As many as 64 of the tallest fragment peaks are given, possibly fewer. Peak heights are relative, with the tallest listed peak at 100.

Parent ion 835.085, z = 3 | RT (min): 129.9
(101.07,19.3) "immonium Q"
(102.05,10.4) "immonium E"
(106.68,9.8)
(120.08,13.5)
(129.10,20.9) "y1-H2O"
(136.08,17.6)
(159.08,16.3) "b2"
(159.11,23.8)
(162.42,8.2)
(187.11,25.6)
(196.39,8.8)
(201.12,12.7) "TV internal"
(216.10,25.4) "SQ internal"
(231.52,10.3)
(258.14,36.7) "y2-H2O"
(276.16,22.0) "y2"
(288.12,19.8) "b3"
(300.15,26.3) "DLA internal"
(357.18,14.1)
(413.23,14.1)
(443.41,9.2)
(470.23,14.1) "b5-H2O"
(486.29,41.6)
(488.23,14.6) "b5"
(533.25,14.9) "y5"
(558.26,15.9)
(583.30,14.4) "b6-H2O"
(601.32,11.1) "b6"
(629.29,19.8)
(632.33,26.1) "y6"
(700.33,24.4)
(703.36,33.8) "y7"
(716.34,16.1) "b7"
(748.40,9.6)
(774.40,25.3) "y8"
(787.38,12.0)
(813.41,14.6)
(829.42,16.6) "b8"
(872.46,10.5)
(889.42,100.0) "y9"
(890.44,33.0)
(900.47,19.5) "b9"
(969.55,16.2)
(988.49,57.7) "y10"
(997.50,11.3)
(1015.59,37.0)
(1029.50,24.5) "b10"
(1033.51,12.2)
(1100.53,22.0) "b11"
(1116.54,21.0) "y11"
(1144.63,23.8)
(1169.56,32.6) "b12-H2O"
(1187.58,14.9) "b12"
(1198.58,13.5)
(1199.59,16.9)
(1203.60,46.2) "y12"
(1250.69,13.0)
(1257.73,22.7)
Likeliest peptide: TGETVLDLAEASLSQVDAAVDAAEK
Match probability: 50%
Also possible: TGETVIDLAEASLSQVDAAVDAAEK (50%)
Observed mass: 2502.233 Da

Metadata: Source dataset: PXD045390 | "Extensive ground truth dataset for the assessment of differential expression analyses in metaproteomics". The peptides result from digestion with trypsin. Acquisition details: instrument Orbitrap Exploris 480, fragmentation HCD.